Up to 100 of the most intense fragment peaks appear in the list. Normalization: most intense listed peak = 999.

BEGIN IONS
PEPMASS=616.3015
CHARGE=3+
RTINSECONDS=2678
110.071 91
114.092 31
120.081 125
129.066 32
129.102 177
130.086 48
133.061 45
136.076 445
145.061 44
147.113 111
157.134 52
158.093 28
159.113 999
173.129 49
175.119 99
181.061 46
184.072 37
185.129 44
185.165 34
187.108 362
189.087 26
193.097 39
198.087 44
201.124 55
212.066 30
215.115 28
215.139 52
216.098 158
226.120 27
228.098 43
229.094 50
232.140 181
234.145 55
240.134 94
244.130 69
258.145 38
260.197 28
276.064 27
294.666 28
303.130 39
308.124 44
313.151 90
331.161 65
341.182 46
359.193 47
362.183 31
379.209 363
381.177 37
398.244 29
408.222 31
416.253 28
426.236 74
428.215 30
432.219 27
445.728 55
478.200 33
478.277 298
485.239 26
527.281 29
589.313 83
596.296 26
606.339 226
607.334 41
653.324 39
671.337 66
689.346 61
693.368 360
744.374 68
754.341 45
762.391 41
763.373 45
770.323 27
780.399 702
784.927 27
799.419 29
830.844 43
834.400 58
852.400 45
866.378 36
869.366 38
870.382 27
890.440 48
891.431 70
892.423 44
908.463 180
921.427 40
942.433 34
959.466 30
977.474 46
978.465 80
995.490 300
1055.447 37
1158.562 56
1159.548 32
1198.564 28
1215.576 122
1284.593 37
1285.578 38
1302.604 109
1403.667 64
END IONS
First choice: SVGSITSGYSQSSQVFGR
Confidence in the match: 99%
Theoretical neutral mass: 1845.8857 Da | Share of listed intensity explained: 77% | Measured neutral mass: 1845.883 Da | Specificity: one end was not made by the enzyme
Fragment matches: [(120.081, "immonium F"), (136.076, "immonium Y"), (145.061, "GS internal"), (158.093, "y1-NH3"), (159.113, "a2"), (173.129, "SI-CO internal"), (175.119, "y1"), (187.108, "b2"), (189.087, "TS internal"), (198.087, "SQ-H2O internal"), (201.124, "SI internal"), (215.115, "y2-NH3"), (215.139, "IT internal"), (216.098, "SQ internal"), (226.120, "b3-H2O"), (232.140, "y2"), (240.134, "GSI-H2O internal"), (244.130, "b3"), (258.145, "GSI internal"), (303.130, "SQS internal"), (308.124, "SGY internal"), (313.151, "b4-H2O"), (331.161, "b4"), (359.193, "GSIT internal"), (362.183, "y3-NH3"), (379.209, "y3"), (426.236, "b5-H2O"), (445.728, "y8-H2O(2+)"), (478.277, "y4"), (527.281, "b6-H2O"), (589.313, "y5-NH3"), (606.339, "y5"), (671.337, "b8-H2O"), (689.346, "b8"), (693.368, "y6"), (762.391, "y7-H2O"), (763.373, "y7-NH3"), (780.399, "y7"), (834.400, "b9-H2O"), (890.440, "y8-H2O"), (891.431, "y8-NH3"), (908.463, "y8"), (921.427, "b10-H2O"), (977.474, "y9-H2O"), (978.465, "y9-NH3"), (995.490, "y9"), (1158.562, "y10"), (1215.576, "y11"), (1284.593, "y12-H2O"), (1285.578, "y12-NH3"), (1302.604, "y12"), (1403.667, "y13")]

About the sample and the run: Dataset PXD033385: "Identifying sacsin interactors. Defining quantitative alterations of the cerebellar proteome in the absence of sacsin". The study covers Homo sapiens and Mus musculus. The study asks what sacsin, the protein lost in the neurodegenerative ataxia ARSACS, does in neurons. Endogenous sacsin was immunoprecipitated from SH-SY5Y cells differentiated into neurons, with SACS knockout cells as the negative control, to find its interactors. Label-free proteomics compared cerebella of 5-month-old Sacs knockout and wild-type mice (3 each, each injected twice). Sample details: strain: C57BL/6; material: cerebellum; genotype: Sacs knockout; extract: whole tissue lysate (8 M urea); method: Orbitrap Exploris 480. Proteins were subjected to digestion with trypsin. The spectra were recorded with HCD fragmentation.